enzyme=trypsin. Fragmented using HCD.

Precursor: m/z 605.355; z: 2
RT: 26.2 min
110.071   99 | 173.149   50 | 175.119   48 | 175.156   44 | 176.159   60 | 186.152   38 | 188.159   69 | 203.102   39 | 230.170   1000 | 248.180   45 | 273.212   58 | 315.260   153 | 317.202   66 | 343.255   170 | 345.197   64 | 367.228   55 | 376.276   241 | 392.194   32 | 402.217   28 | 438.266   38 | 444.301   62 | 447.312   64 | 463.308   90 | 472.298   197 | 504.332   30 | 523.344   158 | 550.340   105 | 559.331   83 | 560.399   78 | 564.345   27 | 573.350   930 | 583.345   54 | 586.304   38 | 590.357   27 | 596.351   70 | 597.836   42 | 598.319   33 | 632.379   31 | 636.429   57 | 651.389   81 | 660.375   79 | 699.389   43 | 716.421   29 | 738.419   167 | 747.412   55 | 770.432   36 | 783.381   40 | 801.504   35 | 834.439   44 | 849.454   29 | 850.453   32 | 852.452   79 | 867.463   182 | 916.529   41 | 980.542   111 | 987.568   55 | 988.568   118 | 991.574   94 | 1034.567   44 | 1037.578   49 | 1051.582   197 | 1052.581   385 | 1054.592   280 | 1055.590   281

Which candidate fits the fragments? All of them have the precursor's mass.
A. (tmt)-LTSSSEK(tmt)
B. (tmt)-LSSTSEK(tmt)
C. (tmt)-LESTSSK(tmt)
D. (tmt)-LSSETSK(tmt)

(tmt)-LESTSSK(tmt), choice C.

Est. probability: 90%
Annotation:
ion	m/z
whole tag	230.17
a1	315.26
b1	343.26
y1	376.28
a2	444.30
y2	463.31
b2	472.30
y3	550.34
b3	559.33
precursor-H2O²⁺	596.35
a4	632.38
y4	651.39
b4	660.38
y5	738.42
b5	747.41
b6	834.44
y6-H2O	849.45
y6	867.46